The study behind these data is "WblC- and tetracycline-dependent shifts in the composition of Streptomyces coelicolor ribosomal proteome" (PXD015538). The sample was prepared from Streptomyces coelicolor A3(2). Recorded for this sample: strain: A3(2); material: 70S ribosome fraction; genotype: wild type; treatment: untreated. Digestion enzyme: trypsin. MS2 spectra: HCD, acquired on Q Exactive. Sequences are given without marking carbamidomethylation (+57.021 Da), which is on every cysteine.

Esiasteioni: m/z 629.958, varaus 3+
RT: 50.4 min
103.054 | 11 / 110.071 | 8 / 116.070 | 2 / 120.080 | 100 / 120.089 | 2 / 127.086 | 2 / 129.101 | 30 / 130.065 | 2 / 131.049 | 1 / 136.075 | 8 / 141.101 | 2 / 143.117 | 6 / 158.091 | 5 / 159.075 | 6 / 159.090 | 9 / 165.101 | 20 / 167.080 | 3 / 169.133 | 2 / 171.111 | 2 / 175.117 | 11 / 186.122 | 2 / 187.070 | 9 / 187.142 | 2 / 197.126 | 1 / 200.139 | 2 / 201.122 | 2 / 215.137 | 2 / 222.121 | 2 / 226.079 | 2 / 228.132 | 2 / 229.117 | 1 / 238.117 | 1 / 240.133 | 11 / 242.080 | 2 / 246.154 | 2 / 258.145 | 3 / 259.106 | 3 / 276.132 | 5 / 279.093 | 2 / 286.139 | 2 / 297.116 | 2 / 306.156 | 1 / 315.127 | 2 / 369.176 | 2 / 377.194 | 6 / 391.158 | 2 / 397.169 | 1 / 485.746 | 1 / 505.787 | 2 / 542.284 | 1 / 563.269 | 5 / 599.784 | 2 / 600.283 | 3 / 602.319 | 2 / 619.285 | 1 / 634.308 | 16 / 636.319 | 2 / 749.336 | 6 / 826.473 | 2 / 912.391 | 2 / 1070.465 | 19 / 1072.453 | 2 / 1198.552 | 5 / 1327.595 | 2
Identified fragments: y1 +R 175.117; y2 +M 306.156; y3 +A 377.194; y4 +W 563.269; y5 +A 634.308; y6 +D 749.336; y7 +Y 912.391; y9 +GT 1070.465; y10 +K 1198.552; y10^2 599.784; y11 +E 1327.595; b2 +FQ 276.132; b3 +D 391.158; y1-NH3 158.091; b2-NH3 259.106; internal AV-CO 143.117; internal GT 159.075; internal AV 171.111; internal KG 186.122; internal DA 187.070; internal VE-CO 201.122; internal VE 229.117; internal EK-H2O 240.133; internal EK 258.145; internal YD 279.093; internal DAV 286.139; internal QDA 315.127; imm(F) 120.080; imm(Y) 136.075; imm(W) 159.090; y10^2 iso1 600.283
First choice: FQDAVEKGTYDAWAMR
Est. probability: 0.99
Alternative assignments: none
Calculated monoisotopic mass: 1886.8621 Da
Explained intensity: 68%
Source protein: Membrane protein (SCO2067, Q9S2S3)
Location: 207-222
Taxon: Streptomyces coelicolor
Stretches of unproven order: F1-Q2, A4-V5, G8-T9